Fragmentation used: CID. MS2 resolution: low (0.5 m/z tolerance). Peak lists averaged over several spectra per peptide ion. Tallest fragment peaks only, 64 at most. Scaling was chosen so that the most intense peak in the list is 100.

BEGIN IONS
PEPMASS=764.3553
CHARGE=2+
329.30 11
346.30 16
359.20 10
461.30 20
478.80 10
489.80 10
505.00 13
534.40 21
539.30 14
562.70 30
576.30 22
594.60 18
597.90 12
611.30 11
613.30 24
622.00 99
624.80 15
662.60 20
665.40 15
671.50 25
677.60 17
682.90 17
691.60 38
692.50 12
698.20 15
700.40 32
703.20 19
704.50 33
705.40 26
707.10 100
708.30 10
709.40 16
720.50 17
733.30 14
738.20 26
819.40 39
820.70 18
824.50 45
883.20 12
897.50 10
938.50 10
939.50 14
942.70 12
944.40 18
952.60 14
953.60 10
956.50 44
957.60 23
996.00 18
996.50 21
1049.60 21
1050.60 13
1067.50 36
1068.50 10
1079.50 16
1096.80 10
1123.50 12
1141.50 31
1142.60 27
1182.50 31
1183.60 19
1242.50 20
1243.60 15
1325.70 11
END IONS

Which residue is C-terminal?
Residue: lysine (K).

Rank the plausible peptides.
DAVTGQHDKDDQAK (99%)

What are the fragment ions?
{"346.30": "y3 +QAK", "461.30": "y4 +D", "576.30": "y5 +D", "704.50": "y6 +K", "819.40": "y7 +D", "956.50": "y8 +H", "478.80": "y8²⁺", "1141.50": "y10 +GQ", "1242.50": "y11 +T", "622.00": "y11²⁺", "671.50": "y12²⁺ +V", "707.10": "y13²⁺ +A", "709.40": "b7", "824.50": "b8 +D", "952.60": "b9 +K", "1067.50": "b10 +D", "1182.50": "b11 +D", "691.60": "b13²⁺ +QA", "938.50": "y8-H2O", "1123.50": "y10-H2O", "359.20": "a4", "953.60": "b9 iso1", "957.60": "y8 iso1", "1068.50": "b10 iso1", "1142.60": "y10 iso1", "1183.60": "b11 iso1", "1243.60": "y11 iso1"}

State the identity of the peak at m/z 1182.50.
m/z: 1182.50 | Ion: b11 | Description: the first 11 residues (DAVTGQHDKDD), charge 1+

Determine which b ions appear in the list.
b7, b8, b9, b10, b11 and b13.

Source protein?
Potassium binding protein Kbp (kbp, P0ADE6), residues 16 to 29.